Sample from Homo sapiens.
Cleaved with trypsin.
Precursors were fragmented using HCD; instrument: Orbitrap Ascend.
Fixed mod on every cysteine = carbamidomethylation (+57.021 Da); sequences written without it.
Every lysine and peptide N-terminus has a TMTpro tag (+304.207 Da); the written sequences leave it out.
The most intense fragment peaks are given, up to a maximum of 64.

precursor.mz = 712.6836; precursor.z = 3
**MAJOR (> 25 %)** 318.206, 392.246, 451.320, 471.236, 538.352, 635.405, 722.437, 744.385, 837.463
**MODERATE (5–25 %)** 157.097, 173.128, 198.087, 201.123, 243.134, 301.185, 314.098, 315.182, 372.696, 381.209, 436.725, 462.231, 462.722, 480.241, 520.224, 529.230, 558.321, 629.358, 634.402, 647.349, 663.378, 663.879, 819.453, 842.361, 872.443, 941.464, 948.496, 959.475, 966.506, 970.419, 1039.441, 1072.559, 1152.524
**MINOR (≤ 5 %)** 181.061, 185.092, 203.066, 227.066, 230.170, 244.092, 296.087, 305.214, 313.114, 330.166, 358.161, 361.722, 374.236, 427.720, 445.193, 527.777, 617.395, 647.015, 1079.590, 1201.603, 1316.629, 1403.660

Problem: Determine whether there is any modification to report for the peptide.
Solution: Yes. On the peptide: phosphorylation on S3.

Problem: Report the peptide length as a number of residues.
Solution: Peptide length = 14 residues.

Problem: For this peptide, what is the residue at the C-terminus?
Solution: That is lysine (K).

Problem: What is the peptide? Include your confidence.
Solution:
- SPS[+79.9663]ADQSLEDSPSK (fairly high, 90%)
- S[+79.9663]PSADQSLEDSPSK (very low, 10%)
The doubt is over which residue is modified.

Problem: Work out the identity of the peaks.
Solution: y1 at 451.32 | y2 at 538.35 | y3 at 635.41 | y3²⁺ at 318.21 | y4 at 722.44 | y4²⁺ at 361.72 | y5 at 837.46 | y6 at 966.51 | y7 at 1079.59 | b1 at 392.25 | b5 at 842.36 | b6 at 970.42 | y3-H2O at 617.40 | y5-H2O at 819.45 | y6-H2O at 948.50 | b3-H3PO4 at 558.32 | b4-H3PO4 at 629.36 | b5-H3PO4 at 744.39 | b6-H3PO4 at 872.44 | b7-H3PO4 at 959.48 | b7-H2O at 1039.44 | b8-H3PO4 at 1072.56 | b8-H2O at 1152.52 | b9-H3PO4 at 1201.60 | b10-H3PO4 at 1316.63 | b11-H3PO4 at 1403.66 | int(SP-CO) at 157.10 | int(SL-CO) at 173.13 | int(SP) at 185.09 | int(SL) at 201.12 | int(DS) at 203.07 | int(LE) at 243.13 | int(DQ) at 244.09 | int(SLE) at 330.17 | int(LED) at 358.16 | int(SLED) at 445.19 | whole tag at 305.21

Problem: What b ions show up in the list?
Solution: b1, b5 and b6.

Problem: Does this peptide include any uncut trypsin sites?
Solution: Missed sites: 0.

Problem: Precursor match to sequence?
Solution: Calculated m/z 712.6833 implies an error of +0.4 ppm.